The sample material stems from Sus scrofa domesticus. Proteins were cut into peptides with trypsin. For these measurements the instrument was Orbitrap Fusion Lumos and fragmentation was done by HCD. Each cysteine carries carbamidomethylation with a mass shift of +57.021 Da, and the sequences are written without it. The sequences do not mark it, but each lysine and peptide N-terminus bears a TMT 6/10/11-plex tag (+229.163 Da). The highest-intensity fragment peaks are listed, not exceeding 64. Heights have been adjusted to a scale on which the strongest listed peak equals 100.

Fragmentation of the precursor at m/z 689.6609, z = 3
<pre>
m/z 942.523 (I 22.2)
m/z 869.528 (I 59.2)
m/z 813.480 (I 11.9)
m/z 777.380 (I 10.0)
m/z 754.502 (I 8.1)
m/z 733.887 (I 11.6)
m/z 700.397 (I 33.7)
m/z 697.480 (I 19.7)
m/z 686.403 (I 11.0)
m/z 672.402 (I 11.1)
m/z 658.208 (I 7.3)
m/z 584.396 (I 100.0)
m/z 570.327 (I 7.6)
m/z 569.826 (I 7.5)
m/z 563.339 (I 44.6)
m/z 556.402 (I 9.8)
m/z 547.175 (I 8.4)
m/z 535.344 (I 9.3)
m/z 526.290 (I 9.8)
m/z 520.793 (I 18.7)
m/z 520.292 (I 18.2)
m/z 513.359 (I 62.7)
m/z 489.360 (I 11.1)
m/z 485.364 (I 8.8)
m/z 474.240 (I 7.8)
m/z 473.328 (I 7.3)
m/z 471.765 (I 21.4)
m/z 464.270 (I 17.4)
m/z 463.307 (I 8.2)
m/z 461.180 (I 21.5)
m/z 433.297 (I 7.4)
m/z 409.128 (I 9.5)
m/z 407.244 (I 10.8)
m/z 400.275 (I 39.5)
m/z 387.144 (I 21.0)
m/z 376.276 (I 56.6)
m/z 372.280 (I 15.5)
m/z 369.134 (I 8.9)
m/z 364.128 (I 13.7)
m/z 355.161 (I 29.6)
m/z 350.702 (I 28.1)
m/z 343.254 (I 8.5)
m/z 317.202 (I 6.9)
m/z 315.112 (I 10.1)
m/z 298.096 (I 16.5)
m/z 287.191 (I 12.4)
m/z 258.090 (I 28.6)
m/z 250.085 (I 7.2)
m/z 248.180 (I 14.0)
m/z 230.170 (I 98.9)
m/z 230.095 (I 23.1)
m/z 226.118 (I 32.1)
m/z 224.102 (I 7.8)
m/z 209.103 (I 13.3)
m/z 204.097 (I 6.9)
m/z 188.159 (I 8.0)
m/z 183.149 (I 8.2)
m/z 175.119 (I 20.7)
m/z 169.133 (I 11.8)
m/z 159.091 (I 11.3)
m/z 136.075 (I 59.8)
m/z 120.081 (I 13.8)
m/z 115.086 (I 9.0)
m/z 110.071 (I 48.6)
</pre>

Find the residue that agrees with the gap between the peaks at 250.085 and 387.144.
The distance between the peaks is 137.059, which fits the residue mass of histidine (H), 137.059.

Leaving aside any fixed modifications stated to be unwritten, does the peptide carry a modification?
Yes. Reportable: oxidation on M9.

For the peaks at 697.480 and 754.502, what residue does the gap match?
The distance between the peaks is 57.022, which fits the residue mass of glycine (G), 57.021.

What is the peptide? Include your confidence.
GLLALGDYM(ox)NVQCHAC
Confidence in the match: 0.99

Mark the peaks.
immonium H 110.071, immonium Y 136.075, whole tag 230.170, y2+ 250.085, b1+ 287.191, y3-H2O+ 369.134, a2+ 372.280, y3+ 387.144, b2+ 400.275, a3+ 485.364, b3+ 513.359, y4+ 547.175, a4+ 556.402, b4+ 584.396, y5-NH3+ 658.208, b5+ 697.480, b6+ 754.502, b7+ 869.528

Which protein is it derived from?
Eukaryotic initiation factor 4A-III (EIF4A3, A6M931), residues 125 to 140 (not unique: other genes encoding it, 3).